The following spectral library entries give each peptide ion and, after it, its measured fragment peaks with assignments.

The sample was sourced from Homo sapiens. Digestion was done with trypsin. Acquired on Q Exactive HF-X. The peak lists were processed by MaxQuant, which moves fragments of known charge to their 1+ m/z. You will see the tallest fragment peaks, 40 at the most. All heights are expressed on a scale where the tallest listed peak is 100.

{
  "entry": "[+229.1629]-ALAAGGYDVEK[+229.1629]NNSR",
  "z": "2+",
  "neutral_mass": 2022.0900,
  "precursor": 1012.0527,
  "x": [155.126, 173.150, 175.119, 230.171, 262.151, 273.213, 301.208, 376.194, 386.297, 414.292, 457.334, 485.329, 490.237, 556.367, 613.388, 670.409, 830.470, 847.496, 948.501, 976.540, 1058.581, 1075.608, 1176.612, 1190.635, 1410.720, 1450.714, 1467.741, 1538.778, 1609.815, 1722.900, 1793.937, 1848.953, 1848.973, 1865.975, 1865.993, 1868.982, 1963.068, 1989.054, 2005.076, 2023.103],
  "i": [2, 2, 4, 25, 2, 12, 31, 2, 7, 24, 3, 22, 2, 10, 4, 3, 2, 8, 10, 2, 2, 19, 2, 2, 3, 2, 9, 9, 10, 8, 4, 7, 3, 17, 6, 11, 5, 2, 21, 100],
  "label": ["", "", "y1+", "tag ion", "y2+", "a1+", "b1+", "y3+", "a2+", "b2+", "a3+", "b3+", "y4+", "b4+", "b5+", "b6+", "y5-NH3+", "y5+", "b8+", "y6+", "y7-NH3+", "y7+", "b10+", "y8+", "y10+", "y11-NH3+", "y11+", "y12+", "y13+", "y14+", "", "", "b14+", "", "", "", "", "", "", "parent+"]
}
Confidence: 99%

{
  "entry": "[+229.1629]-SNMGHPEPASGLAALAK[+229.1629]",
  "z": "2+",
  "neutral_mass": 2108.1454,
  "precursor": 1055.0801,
  "x": [110.071, 227.103, 230.171, 317.203, 346.152, 376.277, 426.236, 431.246, 447.314, 497.273, 534.292, 560.398, 568.311, 579.314, 619.309, 631.436, 702.473, 712.379, 728.373, 756.368, 794.406, 872.579, 954.469, 959.612, 982.464, 1122.564, 1127.702, 1150.553, 1198.679, 1294.607, 1353.797, 1379.697, 1407.693, 1472.846, 1478.731, 1549.768, 1952.032, 1955.042, 2091.142, 2109.158],
  "i": [8, 8, 64, 11, 6, 47, 7, 26, 42, 7, 19, 27, 9, 12, 66, 26, 21, 16, 82, 100, 7, 12, 13, 13, 35, 27, 57, 6, 6, 8, 61, 7, 11, 6, 15, 12, 14, 14, 10, 71],
  "label": ["H immonium", "PE internal", "tag ion", "b1+", "", "y1+", "PASGL internal", "b2+", "y2+", "PASGLA internal", "a3+", "y3+", "", "", "b4+", "y4+", "y5+", "", "a5+", "b5+", "", "y7+", "a7+", "y8+", "b7+", "a9+", "y10+", "b9+", "", "b11+", "y12+", "a12+", "b12+", "y13-H2O+", "b13+", "b14+", "", "", "", "parent+"]
}
Confidence: 99%